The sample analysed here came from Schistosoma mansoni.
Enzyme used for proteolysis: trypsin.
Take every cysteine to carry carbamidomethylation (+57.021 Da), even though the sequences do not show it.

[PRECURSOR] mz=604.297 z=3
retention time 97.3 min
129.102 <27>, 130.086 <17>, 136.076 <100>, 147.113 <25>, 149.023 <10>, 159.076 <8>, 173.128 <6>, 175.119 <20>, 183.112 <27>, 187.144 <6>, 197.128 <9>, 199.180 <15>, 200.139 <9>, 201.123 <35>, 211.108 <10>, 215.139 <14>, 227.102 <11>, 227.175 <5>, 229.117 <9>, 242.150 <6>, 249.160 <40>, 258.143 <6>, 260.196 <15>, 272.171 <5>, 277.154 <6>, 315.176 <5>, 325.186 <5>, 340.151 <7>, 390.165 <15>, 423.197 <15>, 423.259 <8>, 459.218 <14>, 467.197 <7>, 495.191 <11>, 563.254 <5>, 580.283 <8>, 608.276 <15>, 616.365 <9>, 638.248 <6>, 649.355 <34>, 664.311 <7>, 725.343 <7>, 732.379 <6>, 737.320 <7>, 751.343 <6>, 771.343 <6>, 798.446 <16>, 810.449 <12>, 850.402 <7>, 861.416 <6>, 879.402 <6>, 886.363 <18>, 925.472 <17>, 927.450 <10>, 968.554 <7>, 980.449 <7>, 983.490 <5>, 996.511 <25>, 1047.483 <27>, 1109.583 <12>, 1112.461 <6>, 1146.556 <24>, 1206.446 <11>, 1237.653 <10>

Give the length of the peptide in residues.
Its length is 15 residues.

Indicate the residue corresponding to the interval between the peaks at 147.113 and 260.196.
The step is 113.083; leucine or isoleucine (L/I) has residue mass 113.084 and matches it.

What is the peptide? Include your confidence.
YLGEGNHIYDPEYLK
Chance of being right: 90%

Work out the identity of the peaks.
y1 +K 147.113
y2 +L 260.196
y3 +Y 423.259
y5 +PE 649.355
y5++ 325.186
y7 +YD 927.450
b2 +YL 277.154
b7 771.343
b9 +IY 1047.483
y1-H2O 129.102
y1-NH3 130.086
a2 249.160
int(PEY) 390.165
Imm-Y 136.076
Looks chimeric with: EVELTGALADGHGAEVLK (3+), giving b2 229.117, y6 616.365, y8 810.449, y9 925.472, y10 996.511, y13 1237.653